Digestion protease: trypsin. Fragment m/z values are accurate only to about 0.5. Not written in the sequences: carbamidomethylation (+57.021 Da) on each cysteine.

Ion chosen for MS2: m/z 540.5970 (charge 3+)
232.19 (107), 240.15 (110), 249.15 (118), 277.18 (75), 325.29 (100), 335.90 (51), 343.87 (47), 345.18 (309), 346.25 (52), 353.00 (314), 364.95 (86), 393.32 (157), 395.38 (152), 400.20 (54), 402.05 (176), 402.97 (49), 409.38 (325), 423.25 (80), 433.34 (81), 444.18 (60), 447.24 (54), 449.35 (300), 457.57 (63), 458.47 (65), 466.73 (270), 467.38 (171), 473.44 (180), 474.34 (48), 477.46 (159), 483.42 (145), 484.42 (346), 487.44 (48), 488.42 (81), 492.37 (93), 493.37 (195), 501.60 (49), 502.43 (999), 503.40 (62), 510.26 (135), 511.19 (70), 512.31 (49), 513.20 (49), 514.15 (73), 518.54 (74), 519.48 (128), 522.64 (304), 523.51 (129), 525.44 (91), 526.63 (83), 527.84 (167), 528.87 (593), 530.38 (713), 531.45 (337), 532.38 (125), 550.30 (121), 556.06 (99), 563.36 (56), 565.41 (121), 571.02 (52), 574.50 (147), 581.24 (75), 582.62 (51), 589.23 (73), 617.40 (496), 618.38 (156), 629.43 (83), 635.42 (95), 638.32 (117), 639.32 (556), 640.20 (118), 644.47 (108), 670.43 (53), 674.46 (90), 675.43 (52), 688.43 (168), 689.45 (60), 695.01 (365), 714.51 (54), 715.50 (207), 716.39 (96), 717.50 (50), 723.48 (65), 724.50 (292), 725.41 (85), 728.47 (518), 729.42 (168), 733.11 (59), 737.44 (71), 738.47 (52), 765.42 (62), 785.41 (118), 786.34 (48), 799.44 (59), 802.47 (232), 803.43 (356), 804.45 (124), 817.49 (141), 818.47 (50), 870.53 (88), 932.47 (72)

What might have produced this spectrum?
GGGGHGSPPLDASGQLGR (confidence 99%)

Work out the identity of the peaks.
ion	m/z
y2+	232.19
y3+	345.18
b9++	353.00
b10++	409.38
b6+	423.25
b11++	466.73
y4+	473.44
y4+ isotope	474.34
b12++	502.43
b7+	510.26
y5+	530.38
y5+ isotope	531.45
y11++	556.06
b14-H2O++	565.41
b14++	574.50
y6+	617.40
y6+ isotope	618.38
b15++	638.32
y7-H2O+	670.43
y7+	688.43
y7+ isotope	689.45
b16++	695.01
b17++	723.48
y8-H2O+	785.41
y8-H2O+ isotope	786.34
b10-H2O+	799.44
y8+	803.43
y8+ isotope	804.45
b10+	817.49
b10+ isotope	818.47
b11+	932.47

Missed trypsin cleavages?
It has none.